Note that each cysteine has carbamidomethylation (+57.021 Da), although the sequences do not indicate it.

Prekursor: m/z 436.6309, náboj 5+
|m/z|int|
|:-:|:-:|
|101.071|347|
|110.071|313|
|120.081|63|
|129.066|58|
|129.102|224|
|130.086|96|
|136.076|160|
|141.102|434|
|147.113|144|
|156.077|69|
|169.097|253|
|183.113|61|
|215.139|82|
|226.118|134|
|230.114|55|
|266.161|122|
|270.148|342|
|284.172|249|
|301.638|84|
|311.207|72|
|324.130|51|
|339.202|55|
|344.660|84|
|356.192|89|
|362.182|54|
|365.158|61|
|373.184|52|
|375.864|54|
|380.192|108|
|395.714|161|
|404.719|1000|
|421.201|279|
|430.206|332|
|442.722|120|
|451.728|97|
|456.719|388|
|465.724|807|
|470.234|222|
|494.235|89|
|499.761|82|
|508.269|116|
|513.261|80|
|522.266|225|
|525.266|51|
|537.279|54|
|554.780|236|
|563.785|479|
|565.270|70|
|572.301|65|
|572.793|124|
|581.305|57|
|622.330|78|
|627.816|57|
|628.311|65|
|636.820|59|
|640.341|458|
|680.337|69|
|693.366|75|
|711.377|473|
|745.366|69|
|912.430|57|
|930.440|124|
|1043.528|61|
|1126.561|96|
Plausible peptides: {"ELHLDHNALTQVPAGLGEHK": "99%"}
Modified residues: none
Elemental formula: C95H151N29O30
Calculated monoisotopic mass: 2178.1182 Da
Error: -0.0 ppm
Matched intensity: 84%
Bonds covered: 13 of 19
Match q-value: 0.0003
Measured neutral mass: 2178.118 Da
Residues whose order the peaks leave open: E1-H3, L4-H6, G15-L16, G17-E18
Peaks accounted for: y1 147.113; y2 284.172; y4 470.234; y6 640.341; y7 711.377; y7(2+) 356.192; y8(2+) 404.719; y8(3+) 270.148; b3 380.192; b6 745.366; b6(2+) 373.184; b7(2+) 430.206; b8 930.440; b8(2+) 465.724; b9 1043.528; b9(2+) 522.266; b10(2+) 572.793; b11(2+) 636.820; y1-H2O 129.102; y1-NH3 130.086; y2-H2O 266.161; y6-H2O 622.330; y7-H2O 693.366; y8-H2O(2+) 395.714; b3-H2O 362.182; b7-H2O(2+) 421.201; b8-H2O 912.430; b8-H2O(2+) 456.719; b9-H2O(2+) 513.261; b10-H2O 1126.561; b10-H2O(2+) 563.785; b11-H2O(2+) 627.816; b11-NH3(2+) 628.311; a2 215.139; int(AG) 129.066; int(PA-CO) 141.102; int(PA) 169.097; int(PAG) 226.118; int(TQ) 230.114; int(GEH) 324.130; int(PAGL) 339.202; int(PAGLGE) 525.266; Q immonium 101.071; H immonium 110.071

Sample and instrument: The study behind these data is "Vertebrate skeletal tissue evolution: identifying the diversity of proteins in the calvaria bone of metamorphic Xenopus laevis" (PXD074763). The sample was obtained from Xenopus laevis. Sample conditions: material: calvaria bone (frontoparietal); time: stage NF60 (metamorphic tadpole). Proteins were cut into peptides with trypsin. For these measurements the instrument was Q Exactive HF-X and fragmentation was done by HCD.